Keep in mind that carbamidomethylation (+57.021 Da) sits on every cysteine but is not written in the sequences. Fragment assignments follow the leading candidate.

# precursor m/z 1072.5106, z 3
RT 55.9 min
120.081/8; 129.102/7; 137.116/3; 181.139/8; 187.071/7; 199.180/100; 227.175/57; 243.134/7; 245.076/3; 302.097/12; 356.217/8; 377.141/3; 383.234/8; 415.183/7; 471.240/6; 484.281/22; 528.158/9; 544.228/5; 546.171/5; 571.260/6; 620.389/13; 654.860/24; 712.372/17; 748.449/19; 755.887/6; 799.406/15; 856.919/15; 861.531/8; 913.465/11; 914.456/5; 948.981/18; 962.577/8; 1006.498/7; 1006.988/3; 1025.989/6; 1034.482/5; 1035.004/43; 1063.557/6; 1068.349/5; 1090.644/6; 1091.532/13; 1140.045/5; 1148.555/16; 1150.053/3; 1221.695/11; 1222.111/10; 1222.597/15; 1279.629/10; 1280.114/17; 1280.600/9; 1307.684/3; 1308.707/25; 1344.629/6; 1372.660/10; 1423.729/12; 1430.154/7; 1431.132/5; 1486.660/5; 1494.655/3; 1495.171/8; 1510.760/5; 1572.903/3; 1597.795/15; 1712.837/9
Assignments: 1006.99 = y18++ | 1222.60 = y22++ | 1280.11 = y23++ +D | 1344.63 = y24++ +E | 1495.17 = y27++ +EDG | 227.18 = b2 +LL | 356.22 = b3 +E | 471.24 = b4 +D | 1140.05 = y21-H2O++ | 1486.66 = y27-NH3++ | 199.18 = a2 | 302.10 = EDG internal | 415.18 = LEDG internal | 120.08 = imm(F)
Potential peptides:
1. LLEDGEDFNLGDALDSSNSM[+15.9949]QTIQKTTTR (strong)
Theoretical neutral mass: 3214.4936 Da; Error: +5.1 ppm; Explained intensity: 34%; Cleavages seen: 7 of 28; Taxon: Homo sapiens; Observed mass: 3214.510 Da; Order not fixed by the main ion series: F8-G11, D12-R29

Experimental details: Species of origin: Homo sapiens. The study combines limited proteolysis with SILAC to find proteins whose conformation differs between the non-tumorigenic breast epithelial cell line MCF-10A and the breast cancer cell line MCF-7. Lysates from the two labelled cell lines were mixed and digested either with proteinase K then trypsin, or with trypsin alone. MCF-7 versus MCF-7 mixes served as a null control. Experimental condition: material: cell lysate; method: SILAC, Q Exactive; silac pair: MCF-10A vs MCF-7. Digestion protease: trypsin. Fragmentation was carried out by HCD.